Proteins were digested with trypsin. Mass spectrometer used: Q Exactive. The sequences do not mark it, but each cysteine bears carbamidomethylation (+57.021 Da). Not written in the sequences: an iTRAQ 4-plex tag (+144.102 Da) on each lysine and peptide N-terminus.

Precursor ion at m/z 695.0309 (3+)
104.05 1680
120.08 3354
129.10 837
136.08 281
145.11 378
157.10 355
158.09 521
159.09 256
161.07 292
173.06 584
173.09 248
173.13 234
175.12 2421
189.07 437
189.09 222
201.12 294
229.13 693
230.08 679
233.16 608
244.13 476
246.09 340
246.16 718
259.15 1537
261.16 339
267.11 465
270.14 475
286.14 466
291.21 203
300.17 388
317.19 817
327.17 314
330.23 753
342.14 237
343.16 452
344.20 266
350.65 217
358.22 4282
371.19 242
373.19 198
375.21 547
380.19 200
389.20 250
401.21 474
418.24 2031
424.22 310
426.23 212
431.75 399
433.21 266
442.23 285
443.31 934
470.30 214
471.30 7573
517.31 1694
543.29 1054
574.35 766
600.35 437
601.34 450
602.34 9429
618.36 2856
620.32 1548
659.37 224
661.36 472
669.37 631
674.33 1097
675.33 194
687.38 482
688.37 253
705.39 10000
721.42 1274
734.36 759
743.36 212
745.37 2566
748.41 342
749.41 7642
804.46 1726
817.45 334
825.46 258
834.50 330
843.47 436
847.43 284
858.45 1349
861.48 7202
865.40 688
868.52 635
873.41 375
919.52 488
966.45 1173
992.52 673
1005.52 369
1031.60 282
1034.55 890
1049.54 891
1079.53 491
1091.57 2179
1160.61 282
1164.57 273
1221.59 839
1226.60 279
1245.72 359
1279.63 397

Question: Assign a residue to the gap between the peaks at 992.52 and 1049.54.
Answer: The gap comes to 57.02. The residue that fits is glycine (G), residue mass 57.02.

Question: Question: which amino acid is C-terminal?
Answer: Arginine, R.

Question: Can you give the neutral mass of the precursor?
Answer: 2082.071 Da = 3 × (m/z − 1.00728).

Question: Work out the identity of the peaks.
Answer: y1 +R 175.12; y2 +A 246.16; y3 +A 317.19; y4 +T 418.24; y5 +V 517.31; y6 +T 618.36; y7 +S 705.39; y8 +V 804.46; y9 +G 861.48; y10 +M 992.52; y11 +G 1049.54; y12 +D 1164.57; y13 +G 1221.59; b1 +N 259.15; b2 +V 358.22; b3 +I 471.30; b4 +M 602.34; b5 +F 749.41; b7 +LG 919.52; b8 +D 1034.55; b9 +G 1091.57; b11 +MG 1279.63; y1-NH3 158.09; y2-NH3 229.13; y3-NH3 300.17; y4-NH3 401.21; y6-H2O 600.35; y7-H2O 687.38; y7-NH3 688.37; y9-H2O 843.47; a2 330.23; a3 443.31; a4 574.35; a5 721.42; internal GV-CO 129.10; internal GV 157.10; internal GM-CO 161.07; internal GD 173.06; internal TA 173.09; internal TV-CO 173.13; internal GM 189.07; internal ST 189.09; internal TV 201.12; internal GDG 230.08; internal FL-CO 233.16; internal GVS 244.13; internal GMG 246.09; internal FL 261.16; internal LGD 286.14; internal LGDG 343.16; internal STVT 389.20; internal FLGD 433.21; M immonium 104.05; F immonium 120.08; whole tag 145.11

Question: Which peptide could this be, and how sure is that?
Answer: NVIMFLGDGMGVSTVTAAR
Estimated probability: 99%